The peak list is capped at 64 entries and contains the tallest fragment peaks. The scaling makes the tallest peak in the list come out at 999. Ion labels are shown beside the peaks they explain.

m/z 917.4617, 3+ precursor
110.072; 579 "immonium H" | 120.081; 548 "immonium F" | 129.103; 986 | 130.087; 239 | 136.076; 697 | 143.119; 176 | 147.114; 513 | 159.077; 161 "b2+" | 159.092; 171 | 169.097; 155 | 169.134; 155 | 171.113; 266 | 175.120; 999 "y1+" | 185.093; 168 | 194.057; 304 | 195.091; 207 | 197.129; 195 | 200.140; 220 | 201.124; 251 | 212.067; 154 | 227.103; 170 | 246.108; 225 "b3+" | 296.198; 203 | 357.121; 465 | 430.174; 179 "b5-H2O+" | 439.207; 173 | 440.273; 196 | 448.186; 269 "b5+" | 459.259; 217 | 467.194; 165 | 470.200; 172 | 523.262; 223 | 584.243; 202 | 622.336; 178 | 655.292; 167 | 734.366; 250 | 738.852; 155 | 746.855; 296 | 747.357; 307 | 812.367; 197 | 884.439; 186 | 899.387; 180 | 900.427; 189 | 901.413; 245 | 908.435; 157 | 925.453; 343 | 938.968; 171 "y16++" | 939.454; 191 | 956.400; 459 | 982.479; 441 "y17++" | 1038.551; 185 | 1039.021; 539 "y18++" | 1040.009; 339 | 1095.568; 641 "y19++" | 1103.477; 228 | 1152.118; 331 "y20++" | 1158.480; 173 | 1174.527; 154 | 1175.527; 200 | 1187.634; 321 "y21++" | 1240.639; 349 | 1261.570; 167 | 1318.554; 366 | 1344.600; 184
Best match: TGSMAIILSHNRPSSTVFAFTNNER
ID confidence: very likely, 90%
Other contenders: none found
Chemical formula: C118H188N36O38S; Bond coverage: 9 of 24; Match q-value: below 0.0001; Order not fixed by the main ion series: T1-G2, H10-E24

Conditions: Digestion: trypsin. Peptides were fragmented with HCD.